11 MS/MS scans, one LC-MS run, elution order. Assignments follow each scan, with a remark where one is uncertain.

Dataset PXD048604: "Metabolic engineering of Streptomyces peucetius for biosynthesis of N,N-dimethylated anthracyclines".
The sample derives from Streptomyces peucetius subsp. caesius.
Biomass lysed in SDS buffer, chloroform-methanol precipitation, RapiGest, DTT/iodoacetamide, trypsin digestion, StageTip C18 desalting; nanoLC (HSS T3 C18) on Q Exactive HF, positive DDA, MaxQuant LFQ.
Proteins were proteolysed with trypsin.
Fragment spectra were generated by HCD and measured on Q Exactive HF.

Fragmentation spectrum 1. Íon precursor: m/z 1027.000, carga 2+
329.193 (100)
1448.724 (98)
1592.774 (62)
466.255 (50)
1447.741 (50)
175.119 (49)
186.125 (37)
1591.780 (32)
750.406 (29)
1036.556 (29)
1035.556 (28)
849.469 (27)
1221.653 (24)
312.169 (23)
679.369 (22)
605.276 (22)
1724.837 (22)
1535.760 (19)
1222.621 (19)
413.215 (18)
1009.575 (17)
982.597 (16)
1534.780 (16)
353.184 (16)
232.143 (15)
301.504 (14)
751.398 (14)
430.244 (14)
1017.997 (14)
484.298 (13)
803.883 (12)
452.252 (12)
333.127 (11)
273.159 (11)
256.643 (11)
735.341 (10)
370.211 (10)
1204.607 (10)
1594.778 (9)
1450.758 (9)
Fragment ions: [(175.119, "y1 +R"), (232.143, "y2 +G"), (329.193, "y3 +P"), (466.255, "y4 +H"), (679.369, "y6 +NV"), (750.406, "y7 +A"), (849.469, "y8 +V"), (1035.556, "y9 +W"), (1221.653, "y10 +W"), (1447.741, "y12 +PE"), (1534.780, "y13 +S"), (1591.780, "y14 +G"), (333.127, "b4"), (605.276, "b7 +KGS"), (312.169, "y3-NH3"), (1204.607, "y10-NH3"), (735.341, "b14-H2O^2"), (1017.997, "precursor-NH3^2"), (186.125, "GK internal"), (273.159, "SGK internal"), (370.211, "KGSP internal"), (1036.556, "y9 iso1"), (1592.774, "y14 iso1")]
Candidate: MGSGKGSPEWWVANVHPGR via the M+1 peak
ID confidence: near certain
Close rivals: none
Chemical formula: C91H134N28O25S
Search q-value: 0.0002

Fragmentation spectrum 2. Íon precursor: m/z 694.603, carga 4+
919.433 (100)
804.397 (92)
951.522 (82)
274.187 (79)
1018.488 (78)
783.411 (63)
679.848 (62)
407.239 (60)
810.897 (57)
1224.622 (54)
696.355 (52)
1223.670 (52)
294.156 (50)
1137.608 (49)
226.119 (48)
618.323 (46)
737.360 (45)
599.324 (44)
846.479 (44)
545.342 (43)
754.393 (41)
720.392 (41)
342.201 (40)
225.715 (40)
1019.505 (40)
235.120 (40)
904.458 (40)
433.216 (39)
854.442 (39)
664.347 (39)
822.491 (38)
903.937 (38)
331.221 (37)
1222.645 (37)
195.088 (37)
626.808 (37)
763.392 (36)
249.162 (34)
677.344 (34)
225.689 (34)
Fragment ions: [(783.411, "y7"), (854.442, "y8 +A"), (720.392, "y15^2"), (433.216, "b8^2"), (903.937, "b18^2")]
Candidate: LTNRHGADPADWTGLSGGLAHDTLAAR via the M+2 peak
ID confidence: toss-up
Close rivals: none

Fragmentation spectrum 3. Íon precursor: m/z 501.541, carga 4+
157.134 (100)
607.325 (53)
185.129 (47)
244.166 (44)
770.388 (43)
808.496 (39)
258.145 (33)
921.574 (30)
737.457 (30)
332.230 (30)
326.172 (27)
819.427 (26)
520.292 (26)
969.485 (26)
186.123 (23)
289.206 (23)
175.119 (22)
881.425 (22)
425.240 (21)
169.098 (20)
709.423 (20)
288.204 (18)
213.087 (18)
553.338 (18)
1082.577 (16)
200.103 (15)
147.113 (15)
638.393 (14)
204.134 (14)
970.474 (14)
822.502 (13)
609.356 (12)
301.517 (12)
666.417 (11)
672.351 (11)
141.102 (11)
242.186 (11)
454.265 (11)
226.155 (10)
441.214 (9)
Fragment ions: [(147.113, "y1 +K"), (332.230, "y2 +K(+57.02)"), (520.292, "y4 +GM"), (607.325, "y5 +S"), (770.388, "y6 +Y"), (969.485, "y8 +AQ"), (1082.577, "y9 +I"), (185.129, "b2 +IA"), (709.423, "b7"), (921.574, "b9 +LV"), (881.425, "y7-NH3"), (441.214, "y7-NH3^2"), (157.134, "a2"), (200.103, "AQ internal"), (213.087, "PD internal"), (226.155, "KP internal"), (242.186, "LK internal"), (326.172, "PDL internal"), (425.240, "PDLV internal"), (454.265, "LKPD internal")]
Candidate: IAALKPDLVIAQYSGMK(+57.02)K
ID confidence: toss-up
Close rivals: IAALKPDLVIAQYSGMKK(+57.02) [long shot]

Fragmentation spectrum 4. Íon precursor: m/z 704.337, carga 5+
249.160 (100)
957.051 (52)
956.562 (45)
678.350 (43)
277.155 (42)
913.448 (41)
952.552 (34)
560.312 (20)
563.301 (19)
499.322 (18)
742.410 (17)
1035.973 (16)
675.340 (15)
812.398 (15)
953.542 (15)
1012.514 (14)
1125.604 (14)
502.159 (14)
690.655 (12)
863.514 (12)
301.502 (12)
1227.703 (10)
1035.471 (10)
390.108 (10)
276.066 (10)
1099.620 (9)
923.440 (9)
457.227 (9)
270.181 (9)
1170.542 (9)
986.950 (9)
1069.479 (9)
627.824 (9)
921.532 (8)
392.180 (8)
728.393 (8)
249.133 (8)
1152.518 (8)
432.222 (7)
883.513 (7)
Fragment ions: [(432.222, "y4"), (560.312, "y5 +K"), (675.340, "y6 +D"), (812.398, "y7 +H"), (913.448, "y8 +T"), (457.227, "y8^2"), (1012.514, "y9 +V"), (1125.604, "y10 +L"), (563.301, "y10^2"), (627.824, "y11^2 +E"), (678.350, "y12^2 +T"), (986.950, "y17^2"), (1035.471, "y18^2 +P"), (690.655, "y18^3"), (277.155, "b2 +LY"), (249.160, "a2"), (276.066, "C(+57.02)D internal"), (390.108, "C(+57.02)DN internal"), (392.180, "YLD internal"), (502.159, "PEC(+57.02)D internal"), (1035.973, "y18^2 iso1")]
Candidate: LYLDVGSHPEYATPEC(+57.02)DNVTELVTHDKAGER via the M+2 peak
ID confidence: very likely
Close rivals: none
Chemical formula: C151H231N41O54S
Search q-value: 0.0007

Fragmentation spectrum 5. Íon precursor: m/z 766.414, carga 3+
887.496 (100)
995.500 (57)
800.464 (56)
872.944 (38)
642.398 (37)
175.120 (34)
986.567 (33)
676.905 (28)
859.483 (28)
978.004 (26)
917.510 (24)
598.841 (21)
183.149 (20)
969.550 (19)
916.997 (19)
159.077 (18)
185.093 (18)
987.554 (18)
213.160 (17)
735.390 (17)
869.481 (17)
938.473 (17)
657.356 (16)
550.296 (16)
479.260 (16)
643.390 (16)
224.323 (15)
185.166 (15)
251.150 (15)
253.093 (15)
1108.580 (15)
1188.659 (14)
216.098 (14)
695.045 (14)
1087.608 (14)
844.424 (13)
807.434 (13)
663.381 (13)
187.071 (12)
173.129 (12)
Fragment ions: [(175.120, "y1 +R"), (642.398, "y6"), (800.464, "y8 +GT"), (887.496, "y9 +S"), (986.567, "y10 +V"), (1087.608, "y11 +T"), (1188.659, "y12 +T"), (213.160, "b2 +LV"), (479.260, "b4 +HE"), (550.296, "b5 +A"), (663.381, "b6 +L"), (807.434, "b8 +SG"), (938.473, "b9 +M"), (995.500, "b10 +G"), (1108.580, "b11 +I"), (869.481, "y9-H2O"), (969.550, "y10-NH3"), (916.997, "b19-H2O^2"), (185.166, "a2"), (159.077, "GT internal")]
Candidate: LVHEALSGMGITTVSGTPVTGIR via the M+1 peak
ID confidence: very likely
Close rivals: none
Chemical formula: C99H170N28O32S
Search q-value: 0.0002

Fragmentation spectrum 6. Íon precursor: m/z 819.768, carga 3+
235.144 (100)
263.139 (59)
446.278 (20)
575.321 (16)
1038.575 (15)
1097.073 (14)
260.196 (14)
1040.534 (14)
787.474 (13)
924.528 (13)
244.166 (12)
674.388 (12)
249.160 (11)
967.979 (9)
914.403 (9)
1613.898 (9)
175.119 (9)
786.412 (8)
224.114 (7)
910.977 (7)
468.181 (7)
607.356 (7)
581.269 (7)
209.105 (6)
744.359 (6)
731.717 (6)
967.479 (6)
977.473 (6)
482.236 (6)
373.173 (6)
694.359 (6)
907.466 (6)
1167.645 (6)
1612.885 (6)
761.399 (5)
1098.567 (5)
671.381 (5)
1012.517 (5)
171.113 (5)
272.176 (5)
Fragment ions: [(260.196, "y2 +LK"), (446.278, "y3 +W"), (575.321, "y4 +E"), (674.388, "y5 +V"), (787.474, "y6 +L"), (924.528, "y7 +H"), (1038.575, "y8 +N"), (1612.885, "y13"), (1040.534, "y18^2"), (1097.073, "y19^2 +L"), (731.717, "y19^3"), (263.139, "b2 +VY"), (1098.567, "b19^2"), (235.144, "a2"), (171.113, "LG internal"), (209.105, "HA internal"), (373.173, "LGSD internal"), (1613.898, "y13 iso1")]
Candidate: VYLGSDHAGFELKNHLVEWLK via the M+2 peak
ID confidence: near certain
Close rivals: none
Chemical formula: C115H171N29O31
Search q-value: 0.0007

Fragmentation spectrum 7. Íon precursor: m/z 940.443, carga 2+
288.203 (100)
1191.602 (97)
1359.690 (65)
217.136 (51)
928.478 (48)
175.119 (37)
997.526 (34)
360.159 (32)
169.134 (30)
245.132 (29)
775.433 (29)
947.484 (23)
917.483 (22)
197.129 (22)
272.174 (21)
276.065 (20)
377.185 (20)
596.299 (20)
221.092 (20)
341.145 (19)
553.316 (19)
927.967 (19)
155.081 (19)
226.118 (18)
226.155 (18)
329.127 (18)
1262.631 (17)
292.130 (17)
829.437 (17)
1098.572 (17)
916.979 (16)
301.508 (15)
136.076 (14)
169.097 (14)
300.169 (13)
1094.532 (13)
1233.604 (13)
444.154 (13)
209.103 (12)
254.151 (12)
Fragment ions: [(175.119, "y1 +R"), (288.203, "y2 +L"), (775.433, "y7"), (947.484, "y9 +GD"), (1191.602, "y11 +PF"), (596.299, "y11^2"), (1262.631, "y12 +A"), (1359.690, "y13 +P"), (245.132, "b2 +MI"), (360.159, "b3 +D"), (217.136, "a2"), (169.097, "PA internal"), (276.065, "DC(+57.02) internal"), (329.127, "C(+57.02)PA internal"), (444.154, "DC(+57.02)PA internal")]
Candidate: MIDC(+57.02)PAPFGDTSLADLR via the M+1 peak
ID confidence: near certain
Close rivals: none
Chemical formula: C80H127N21O27S2
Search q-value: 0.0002

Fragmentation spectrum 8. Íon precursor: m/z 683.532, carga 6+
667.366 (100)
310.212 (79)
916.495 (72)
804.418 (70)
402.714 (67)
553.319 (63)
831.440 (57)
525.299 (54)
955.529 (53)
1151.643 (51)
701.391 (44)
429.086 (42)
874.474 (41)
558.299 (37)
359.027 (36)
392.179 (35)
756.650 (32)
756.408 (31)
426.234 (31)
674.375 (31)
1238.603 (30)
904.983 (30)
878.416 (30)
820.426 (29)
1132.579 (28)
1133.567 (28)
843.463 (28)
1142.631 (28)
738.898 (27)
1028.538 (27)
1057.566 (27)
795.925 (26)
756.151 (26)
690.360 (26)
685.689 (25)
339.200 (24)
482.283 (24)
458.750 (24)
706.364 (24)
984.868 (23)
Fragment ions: [(482.283, "y4"), (553.319, "y5 +A"), (667.366, "y6 +N"), (804.418, "y7 +H"), (402.714, "y7^2"), (685.689, "y17^3"), (831.440, "y21^3"), (426.234, "b5"), (525.299, "b6 +V"), (904.983, "y15-H2O^2"), (1132.579, "y19-H2O^2"), (310.212, "PLV internal"), (339.200, "PLQ internal"), (392.179, "YLD internal"), (701.391, "PLVYLD internal")]
Candidate: SGAPLVYLDSAATTQKPLQVLDAERDFYLKHNAAVHR via the M+1 peak
ID confidence: very likely
Close rivals: none
Chemical formula: C183H288N52O55
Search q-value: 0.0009

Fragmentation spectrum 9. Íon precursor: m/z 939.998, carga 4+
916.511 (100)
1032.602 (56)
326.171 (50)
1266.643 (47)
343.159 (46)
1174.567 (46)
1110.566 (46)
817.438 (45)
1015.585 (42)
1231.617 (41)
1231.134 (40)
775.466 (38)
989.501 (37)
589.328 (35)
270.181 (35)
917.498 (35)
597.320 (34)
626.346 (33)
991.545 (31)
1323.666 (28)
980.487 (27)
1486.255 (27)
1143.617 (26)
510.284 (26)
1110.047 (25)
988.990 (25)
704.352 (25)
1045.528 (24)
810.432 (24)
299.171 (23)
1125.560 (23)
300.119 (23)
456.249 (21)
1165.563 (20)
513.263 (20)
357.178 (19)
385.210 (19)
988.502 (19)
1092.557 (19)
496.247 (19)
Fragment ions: [(775.466, "y8"), (1032.602, "y11 +GTV"), (988.990, "y20^2"), (1045.528, "y21^2 +I"), (1110.047, "y22^2 +E"), (1174.567, "y23^2 +E"), (1231.134, "y24^2 +L"), (1266.643, "y25^2 +A"), (270.181, "b3 +AVV"), (513.263, "b5 +EN"), (626.346, "b6 +L"), (1015.585, "y11-NH3"), (980.487, "y20-NH3^2"), (1165.563, "y23-H2O^2"), (496.247, "b5-NH3"), (1092.557, "b11-NH3"), (299.171, "NLA internal"), (300.119, "SPD internal"), (326.171, "PDI internal"), (343.159, "VEN internal")]
Candidate: AVVENLASPDILALEEIQDDTGAKNDGTVSAAGTLKK via the M+3 peak
ID confidence: very likely
Close rivals: none
Chemical formula: C160H269N43O60
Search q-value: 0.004

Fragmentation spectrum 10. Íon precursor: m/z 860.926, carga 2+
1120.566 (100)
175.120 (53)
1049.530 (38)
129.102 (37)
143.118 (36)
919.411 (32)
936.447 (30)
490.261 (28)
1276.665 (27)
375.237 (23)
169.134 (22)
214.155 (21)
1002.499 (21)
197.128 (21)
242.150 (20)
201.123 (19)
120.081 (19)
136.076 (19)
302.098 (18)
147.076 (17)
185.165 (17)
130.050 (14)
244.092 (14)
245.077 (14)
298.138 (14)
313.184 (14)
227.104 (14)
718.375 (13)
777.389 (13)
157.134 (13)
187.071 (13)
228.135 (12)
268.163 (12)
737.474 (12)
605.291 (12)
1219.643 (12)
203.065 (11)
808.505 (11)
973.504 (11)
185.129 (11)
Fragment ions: [(175.120, "y1 +R"), (375.237, "y3 +LS"), (490.261, "y4 +D"), (605.291, "y5 +D"), (718.375, "y6 +L"), (936.447, "y7 +W(+31.99)"), (1049.530, "y8 +I"), (1120.566, "y9 +A"), (1219.643, "y10 +V"), (1276.665, "y11 +G"), (201.123, "b2 +LS"), (919.411, "y7-NH3"), (298.138, "b3-H2O"), (157.134, "AI-CO internal"), (185.129, "AI internal"), (187.071, "EG internal"), (203.065, "SD internal"), (228.135, "GVA internal"), (245.077, "DE internal"), (302.098, "DEG internal")]
Candidate: LSDEGVAIW(+31.99)LDDLSR
ID confidence: very likely
Close rivals: none
Chemical formula: C74H117N19O28
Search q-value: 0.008

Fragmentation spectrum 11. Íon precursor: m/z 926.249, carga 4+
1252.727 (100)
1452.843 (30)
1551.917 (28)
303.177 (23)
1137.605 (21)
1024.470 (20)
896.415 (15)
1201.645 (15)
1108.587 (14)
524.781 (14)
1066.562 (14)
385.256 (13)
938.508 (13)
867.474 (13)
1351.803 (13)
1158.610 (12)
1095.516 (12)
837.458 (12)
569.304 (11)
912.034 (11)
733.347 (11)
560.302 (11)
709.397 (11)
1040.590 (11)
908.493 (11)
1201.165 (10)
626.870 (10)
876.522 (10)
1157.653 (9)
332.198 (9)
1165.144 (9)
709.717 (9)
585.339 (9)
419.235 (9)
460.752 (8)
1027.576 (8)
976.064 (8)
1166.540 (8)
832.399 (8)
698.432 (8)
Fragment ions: [(385.256, "y3 +PIR"), (585.339, "y5 +AE"), (698.432, "y6 +L"), (1027.576, "y9 +ETV"), (1252.727, "y11 +PK"), (626.870, "y11^2"), (1351.803, "y12 +V"), (1452.843, "y13 +T"), (1551.917, "y14 +V"), (876.522, "y16^2 +TV"), (912.034, "y17^2 +A"), (976.064, "y18^2 +Q"), (1040.590, "y19^2 +E"), (1157.653, "y21^2 +SF"), (1201.165, "y22^2 +S"), (867.474, "b9"), (938.508, "b10 +A"), (1066.562, "b11 +Q"), (1137.605, "b12 +A"), (569.304, "b12^2"), (460.752, "b10-H2O^2"), (524.781, "b11-H2O^2"), (560.302, "b12-H2O^2")]
Candidate: AGTPVDRVAAQAYSSFEQATVVTVPKETVLAEPIR via the M+1 peak
ID confidence: near certain
Close rivals: none
Chemical formula: C164H266N44O53
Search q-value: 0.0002